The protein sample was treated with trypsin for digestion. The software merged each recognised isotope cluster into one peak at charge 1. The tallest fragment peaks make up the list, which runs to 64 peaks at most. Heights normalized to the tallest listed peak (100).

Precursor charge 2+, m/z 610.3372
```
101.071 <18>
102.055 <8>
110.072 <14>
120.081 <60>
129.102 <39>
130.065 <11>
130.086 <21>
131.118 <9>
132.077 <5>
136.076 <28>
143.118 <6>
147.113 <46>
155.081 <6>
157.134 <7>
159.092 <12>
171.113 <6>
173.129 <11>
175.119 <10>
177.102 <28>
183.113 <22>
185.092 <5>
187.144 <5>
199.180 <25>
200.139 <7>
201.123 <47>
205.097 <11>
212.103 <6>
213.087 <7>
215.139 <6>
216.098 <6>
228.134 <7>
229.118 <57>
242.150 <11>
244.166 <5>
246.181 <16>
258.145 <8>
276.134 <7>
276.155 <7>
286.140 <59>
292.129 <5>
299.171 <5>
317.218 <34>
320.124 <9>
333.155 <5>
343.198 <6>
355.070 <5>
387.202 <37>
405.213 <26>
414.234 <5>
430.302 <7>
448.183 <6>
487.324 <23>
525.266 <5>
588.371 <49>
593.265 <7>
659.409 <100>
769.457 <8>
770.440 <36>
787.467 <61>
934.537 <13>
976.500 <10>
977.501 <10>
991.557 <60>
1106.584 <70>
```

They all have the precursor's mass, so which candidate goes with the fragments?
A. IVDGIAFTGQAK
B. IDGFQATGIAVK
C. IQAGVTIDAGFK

B, that is, IDGFQATGIAVK.

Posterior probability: 99%
Interpreted peaks: 147.11 y1, 246.18 y2, 317.22 y3, 430.30 y4, 487.32 y5, 588.37 y6, 659.41 y7, 787.47 y8, 934.54 y9, 991.56 y10, 1106.58 y11, 229.12 b2, 286.14 b3, 129.10 y1-H2O, 130.09 y1-NH3, 769.46 y8-H2O, 770.44 y8-NH3, 201.12 a2, 258.15 a3, 143.12 int GI-CO, 171.11 int GI, 177.10 int GF-CO, 205.10 int GF, 242.15 int GIA, 276.13 int FQ, 320.12 int DGF, 333.16 int GFQ, 343.20 int ATGI, 448.18 int DGFQ, 101.07 Imm-Q, 120.08 Imm-F